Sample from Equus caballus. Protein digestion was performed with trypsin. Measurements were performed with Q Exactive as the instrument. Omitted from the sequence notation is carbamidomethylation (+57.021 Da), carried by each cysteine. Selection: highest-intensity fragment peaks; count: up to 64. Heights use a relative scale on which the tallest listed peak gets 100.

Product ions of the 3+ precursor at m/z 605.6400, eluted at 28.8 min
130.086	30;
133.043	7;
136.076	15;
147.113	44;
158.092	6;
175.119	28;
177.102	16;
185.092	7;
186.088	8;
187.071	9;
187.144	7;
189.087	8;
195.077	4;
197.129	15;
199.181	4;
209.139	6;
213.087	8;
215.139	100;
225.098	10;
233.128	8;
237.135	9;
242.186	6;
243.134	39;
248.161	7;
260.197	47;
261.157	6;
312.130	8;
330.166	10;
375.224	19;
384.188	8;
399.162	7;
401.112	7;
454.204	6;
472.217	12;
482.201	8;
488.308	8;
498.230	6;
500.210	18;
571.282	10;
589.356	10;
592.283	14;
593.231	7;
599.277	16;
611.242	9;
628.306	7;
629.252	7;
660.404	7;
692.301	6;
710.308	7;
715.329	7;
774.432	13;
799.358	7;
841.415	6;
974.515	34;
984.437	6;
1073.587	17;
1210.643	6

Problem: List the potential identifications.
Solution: IETSSSHVAEGQTLDLK
Confidence: secure, 99%

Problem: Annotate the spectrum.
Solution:
- 130.086: y1-NH3
- 147.113: y1
- 158.092: GQ-CO internal
- 186.088: GQ internal
- 187.071: EG internal
- 189.087: TS internal
- 209.139: HV-CO internal
- 215.139: a2
- 225.098: SH internal
- 237.135: HV internal
- 242.186: y2-H2O
- 243.134: b2
- 260.197: y2
- 312.130: SSH internal
- 330.166: TLD internal
- 375.224: y3
- 399.162: SSSH internal
- 488.308: y4
- 589.356: y5
- 774.432: y7
- 974.515: y9
- 1073.587: y10
- 1210.643: y11

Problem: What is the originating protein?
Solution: Basement membrane-specific heparan sulfate proteoglycan core protein (HSPG2, F7DMY7), residues 2866 to 2882.

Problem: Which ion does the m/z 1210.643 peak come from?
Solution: The identity of the m/z 1210.643 peak is y11: the last 11 residues (HVAEGQTLDLK), charge 1+.

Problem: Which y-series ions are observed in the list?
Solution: y1, y2, y3, y4, y5, y7, y9, y10 and y11.

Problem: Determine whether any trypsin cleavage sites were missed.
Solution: No site was missed.